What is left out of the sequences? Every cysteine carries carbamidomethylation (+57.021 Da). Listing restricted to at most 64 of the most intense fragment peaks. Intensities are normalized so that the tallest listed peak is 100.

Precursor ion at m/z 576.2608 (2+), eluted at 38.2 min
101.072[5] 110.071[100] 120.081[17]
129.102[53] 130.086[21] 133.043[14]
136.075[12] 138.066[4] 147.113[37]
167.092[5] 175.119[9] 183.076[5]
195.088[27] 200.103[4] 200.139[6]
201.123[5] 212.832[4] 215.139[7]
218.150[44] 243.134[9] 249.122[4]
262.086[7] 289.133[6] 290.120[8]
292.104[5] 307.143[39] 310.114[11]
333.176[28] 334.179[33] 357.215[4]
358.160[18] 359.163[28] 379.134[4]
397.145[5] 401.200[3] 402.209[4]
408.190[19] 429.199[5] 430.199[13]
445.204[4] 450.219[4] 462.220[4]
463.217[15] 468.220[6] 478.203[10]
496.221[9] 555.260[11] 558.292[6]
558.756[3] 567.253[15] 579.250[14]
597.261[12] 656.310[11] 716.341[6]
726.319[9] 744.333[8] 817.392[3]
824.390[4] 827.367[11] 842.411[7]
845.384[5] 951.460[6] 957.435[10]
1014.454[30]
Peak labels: 110.071 immonium H | 120.081 immonium F | 129.102 y1-H2O | 130.086 y1-NH3 | 133.043 immonium C(cam) | 147.113 y1 | 167.092 a2 | 195.088 b2 | 201.123 internal VT | 249.122 internal TF | 262.086 internal TC | 289.133 y2-H2O | 290.120 y2-NH3 | 292.104 b3-H2O | 307.143 y2 | 310.114 b3 | 379.134 b4-H2O | 397.145 b4 | 408.190 y3 | 468.220 a5 | 478.203 b5-H2O | 496.221 b5 | 555.260 y4 | 567.253 parent-H2O²⁺ | 579.250 b6-H2O | 597.261 b6 | 656.310 y5 | 716.341 a7 | 726.319 b7-H2O | 744.333 b7 | 824.390 y7-H2O | 827.367 b8-H2O | 842.411 y7 | 845.384 b8 | 957.435 y8 | 1014.454 y9
Call: HGDSVTFTCK
Estimated probability: 99%
Chemical formula: C48H74N14O17S; Calculated mass: 1150.5077 Da; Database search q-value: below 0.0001; Measured neutral mass: 1150.507 Da; Residues whose order the peaks leave open: none

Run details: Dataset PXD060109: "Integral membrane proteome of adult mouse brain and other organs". Sample origin: Mus musculus. Recorded for this sample: genotype: wild type; material: spleen; extract: integral membrane fraction (carbonate-extracted); time: adult. The digestion used trypsin.